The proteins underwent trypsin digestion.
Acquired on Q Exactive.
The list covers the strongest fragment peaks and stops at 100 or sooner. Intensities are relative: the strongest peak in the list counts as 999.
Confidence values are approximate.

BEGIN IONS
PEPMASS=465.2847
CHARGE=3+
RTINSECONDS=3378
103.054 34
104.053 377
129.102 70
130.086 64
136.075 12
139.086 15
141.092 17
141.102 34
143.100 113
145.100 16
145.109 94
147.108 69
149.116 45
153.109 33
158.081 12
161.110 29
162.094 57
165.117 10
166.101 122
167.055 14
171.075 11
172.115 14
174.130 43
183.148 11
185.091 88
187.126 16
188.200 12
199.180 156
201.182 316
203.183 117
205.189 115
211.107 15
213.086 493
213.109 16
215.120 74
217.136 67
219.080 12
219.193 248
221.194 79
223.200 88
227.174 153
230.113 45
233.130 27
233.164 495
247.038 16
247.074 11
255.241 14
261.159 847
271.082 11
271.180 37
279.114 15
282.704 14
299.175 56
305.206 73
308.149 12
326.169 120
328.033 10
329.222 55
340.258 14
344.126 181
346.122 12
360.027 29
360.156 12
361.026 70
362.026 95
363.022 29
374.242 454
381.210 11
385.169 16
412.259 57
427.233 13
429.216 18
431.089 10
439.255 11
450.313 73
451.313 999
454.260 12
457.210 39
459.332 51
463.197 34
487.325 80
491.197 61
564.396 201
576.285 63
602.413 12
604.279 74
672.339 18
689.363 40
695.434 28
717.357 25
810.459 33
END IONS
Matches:
#1 FLILPDMLK[iTRAQ8plex] | 99%
Monoisotopic mass: 1392.8357 Da | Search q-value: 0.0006
Peak assignments: 104.053 (imm M) | 185.091 (int(PD-CO)) | 199.180 (int(LI-CO)) | 213.086 (int(PD)) | 227.174 (int(LI)) | 233.164 (a2) | 247.074 (int(DM)) | 261.159 (b2) | 282.704 (y2(2+)) | 326.169 (int(LPD)) | 340.258 (int(LIL)) | 344.126 (int(PDM)) | 360.156 (int(DML)) | 374.242 (b3) | 451.313 (y1) | 454.260 (y5(2+)) | 457.210 (int(LPDM)) | 459.332 (a4) | 487.325 (b4) | 564.396 (y2) | 695.434 (y3) | 810.459 (y4)